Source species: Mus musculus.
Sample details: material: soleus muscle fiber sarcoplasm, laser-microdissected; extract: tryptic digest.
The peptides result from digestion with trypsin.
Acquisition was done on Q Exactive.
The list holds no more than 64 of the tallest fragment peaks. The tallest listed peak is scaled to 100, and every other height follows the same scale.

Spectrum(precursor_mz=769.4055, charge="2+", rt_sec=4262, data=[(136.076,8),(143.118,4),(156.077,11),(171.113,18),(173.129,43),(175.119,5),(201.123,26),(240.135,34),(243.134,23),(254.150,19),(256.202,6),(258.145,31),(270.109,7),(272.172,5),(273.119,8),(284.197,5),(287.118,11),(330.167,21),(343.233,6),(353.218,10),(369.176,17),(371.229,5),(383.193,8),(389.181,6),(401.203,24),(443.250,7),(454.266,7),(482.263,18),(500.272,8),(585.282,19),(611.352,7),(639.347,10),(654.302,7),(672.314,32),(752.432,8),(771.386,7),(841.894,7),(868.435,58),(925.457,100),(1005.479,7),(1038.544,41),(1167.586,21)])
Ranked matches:
  VASIEIGPVSGQIMH | 0.99
Modifications: none
Molecular formula: C67H112N18O21S
Mass error: -0.4 ppm
Share of listed intensity explained: 84%
Backbone bonds with an ion: 11 of 14
Residues whose order the peaks leave open: V1-A2, G11-I13
Explained peaks:
143.118 → a2
156.077 → y1
171.113 → b2
173.129 → SI-CO internal
201.123 → SI internal
240.135 → b3-H2O
243.134 → IE internal
254.150 → GPV internal
258.145 → b3
273.119 → SGQ internal
287.118 → y2
330.167 → SIE internal
343.233 → a4
353.218 → b4-H2O
371.229 → b4
401.203 → ASIE internal
443.250 → SIEI internal
482.263 → b5-H2O
500.272 → b5
585.282 → y5
654.302 → y6-H2O
672.314 → y6
771.386 → y7
868.435 → y8
925.457 → y9
1038.544 → y10
1167.586 → y11